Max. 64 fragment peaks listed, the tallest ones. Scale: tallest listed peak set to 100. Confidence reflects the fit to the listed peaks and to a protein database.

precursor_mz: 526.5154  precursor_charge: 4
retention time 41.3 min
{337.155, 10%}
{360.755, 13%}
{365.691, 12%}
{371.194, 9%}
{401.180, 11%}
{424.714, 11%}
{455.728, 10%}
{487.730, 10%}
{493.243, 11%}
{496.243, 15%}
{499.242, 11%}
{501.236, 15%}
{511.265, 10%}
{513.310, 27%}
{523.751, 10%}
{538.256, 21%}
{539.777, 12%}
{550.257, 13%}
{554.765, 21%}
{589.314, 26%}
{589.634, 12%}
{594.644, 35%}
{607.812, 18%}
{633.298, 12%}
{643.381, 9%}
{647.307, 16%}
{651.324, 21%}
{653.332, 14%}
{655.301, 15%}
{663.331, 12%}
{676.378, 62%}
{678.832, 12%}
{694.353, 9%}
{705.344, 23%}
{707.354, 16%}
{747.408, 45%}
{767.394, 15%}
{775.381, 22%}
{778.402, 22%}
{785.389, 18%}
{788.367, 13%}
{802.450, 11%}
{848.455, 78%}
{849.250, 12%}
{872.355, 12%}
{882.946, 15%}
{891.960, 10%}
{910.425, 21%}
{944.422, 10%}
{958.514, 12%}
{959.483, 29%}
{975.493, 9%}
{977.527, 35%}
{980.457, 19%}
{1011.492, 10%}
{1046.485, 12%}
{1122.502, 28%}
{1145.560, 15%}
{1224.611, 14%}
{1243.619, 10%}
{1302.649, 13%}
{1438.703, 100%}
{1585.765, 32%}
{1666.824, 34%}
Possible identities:
#1 FSSPVFHSTHQTAYLQPR | near certain
Calculated monoisotopic mass: 2102.0334 Da | Precursor error: -0.4 ppm | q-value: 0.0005 | Measured neutral mass: 2102.032 Da
Fragment annotation: y6-NH3²⁺ = 365.691 | b4-H2O = 401.180 | y4 = 513.310 | y15³⁺ = 594.644 | y10²⁺ = 607.812 | b6-H2O = 647.307 | y11²⁺ = 651.324 | y5 = 676.378 | y6 = 747.408 | y7 = 848.455 | y15-NH3²⁺ = 882.946 | y8-H2O = 958.514 | y8-NH3 = 959.483 | y12 = 1438.703 | y13 = 1585.765 | y14-H2O = 1666.824

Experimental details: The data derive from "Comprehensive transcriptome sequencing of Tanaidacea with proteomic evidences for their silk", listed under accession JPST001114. The sample material stems from Zeuxo ezoensis. Proteins were digested with trypsin. What were the spectra measured on? timsTOF Pro.